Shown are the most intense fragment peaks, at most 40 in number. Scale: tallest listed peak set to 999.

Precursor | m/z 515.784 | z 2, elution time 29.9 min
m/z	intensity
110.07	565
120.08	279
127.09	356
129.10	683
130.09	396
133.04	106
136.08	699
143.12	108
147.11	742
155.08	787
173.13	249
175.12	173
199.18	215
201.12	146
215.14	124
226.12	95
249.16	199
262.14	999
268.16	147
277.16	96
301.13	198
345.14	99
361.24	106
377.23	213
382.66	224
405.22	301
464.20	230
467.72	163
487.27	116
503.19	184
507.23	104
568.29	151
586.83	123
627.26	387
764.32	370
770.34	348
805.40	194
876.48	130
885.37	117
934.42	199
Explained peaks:
147.11	y1
361.24	y3
876.48	y7
487.27	y8 2+
155.08	b2
129.10	y1-H2O
130.09	y1-NH3
127.09	a2
133.04	Imm-C(cam)
Suggested sequence: GPC[+57.0215]EIITLK - very high, 99%
Mods: carbamidomethylation on C3
Molecular formula: C45H79N11O14S
Calculated monoisotopic mass: 1029.5529 Da
Explained intensity: 31%
Cleavages seen: 4 of 8
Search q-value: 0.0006

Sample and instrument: The analysed material came from Arabidopsis thaliana. The sample: material: anthers; time: flower stage 12-15; genotype: QQS overexpression (35S:QQS-Flag); extract: anti-FLAG immunoprecipitation. The sample was digested using trypsin. These are HCD spectra acquired on LTQ.